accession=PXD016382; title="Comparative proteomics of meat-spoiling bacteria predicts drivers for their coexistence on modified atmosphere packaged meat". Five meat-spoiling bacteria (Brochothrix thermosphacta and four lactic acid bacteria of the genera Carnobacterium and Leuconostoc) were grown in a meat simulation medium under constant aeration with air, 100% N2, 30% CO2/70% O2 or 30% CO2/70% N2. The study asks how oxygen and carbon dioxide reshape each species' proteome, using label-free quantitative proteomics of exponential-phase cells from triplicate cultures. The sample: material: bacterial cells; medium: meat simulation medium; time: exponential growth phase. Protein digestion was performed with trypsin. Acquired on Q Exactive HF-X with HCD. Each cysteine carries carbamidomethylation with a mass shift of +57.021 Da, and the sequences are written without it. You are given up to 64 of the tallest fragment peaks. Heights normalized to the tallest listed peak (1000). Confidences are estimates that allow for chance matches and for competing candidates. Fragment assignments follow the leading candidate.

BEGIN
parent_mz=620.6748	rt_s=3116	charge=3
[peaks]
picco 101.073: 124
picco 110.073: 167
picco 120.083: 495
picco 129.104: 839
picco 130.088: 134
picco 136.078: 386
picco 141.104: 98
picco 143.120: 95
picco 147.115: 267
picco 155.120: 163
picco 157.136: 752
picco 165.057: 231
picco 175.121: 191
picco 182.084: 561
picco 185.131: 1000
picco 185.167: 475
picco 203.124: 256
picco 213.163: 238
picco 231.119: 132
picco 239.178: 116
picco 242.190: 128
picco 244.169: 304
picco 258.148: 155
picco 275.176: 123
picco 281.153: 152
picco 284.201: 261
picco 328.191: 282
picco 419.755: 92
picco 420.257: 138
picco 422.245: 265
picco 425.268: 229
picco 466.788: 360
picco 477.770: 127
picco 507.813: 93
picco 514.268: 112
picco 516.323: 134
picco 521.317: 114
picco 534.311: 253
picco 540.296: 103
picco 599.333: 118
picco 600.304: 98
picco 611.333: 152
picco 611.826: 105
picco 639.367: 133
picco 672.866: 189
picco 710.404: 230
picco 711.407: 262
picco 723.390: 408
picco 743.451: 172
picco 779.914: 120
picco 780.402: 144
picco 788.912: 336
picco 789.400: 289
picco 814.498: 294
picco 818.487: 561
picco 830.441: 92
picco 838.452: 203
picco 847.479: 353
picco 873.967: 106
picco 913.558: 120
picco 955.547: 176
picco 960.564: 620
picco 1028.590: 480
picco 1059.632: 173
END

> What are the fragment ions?
* 101.073 = immonium Q
* 110.073 = immonium H
* 120.083 = immonium F
* 129.104 = y1-H2O
* 130.088 = y1-NH3
* 147.115 = y1
* 157.136 = a2
* 185.131 = b2
* 258.148 = y2-NH3
* 275.176 = y2
* 284.201 = b3
* 422.245 = y3
* 521.317 = y4
* 599.333 = y10^2
* 672.866 = y11^2
* 723.390 = y12^2
* 779.914 = y13-H2O^2
* 780.402 = y13-NH3^2
* 788.912 = y13^2
* 818.487 = y7
* 838.452 = y14^2
* 873.967 = y15^2
* 955.547 = y8

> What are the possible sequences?
LAVMTFNQHPSIVFQK, almost certain, 99%
Likely co-fragmented peptide: LVDVAQDVIIR [z=2] - y1 175.121, b2 213.163, b3 328.191, y6 743.451, y8 913.558, y9 1028.590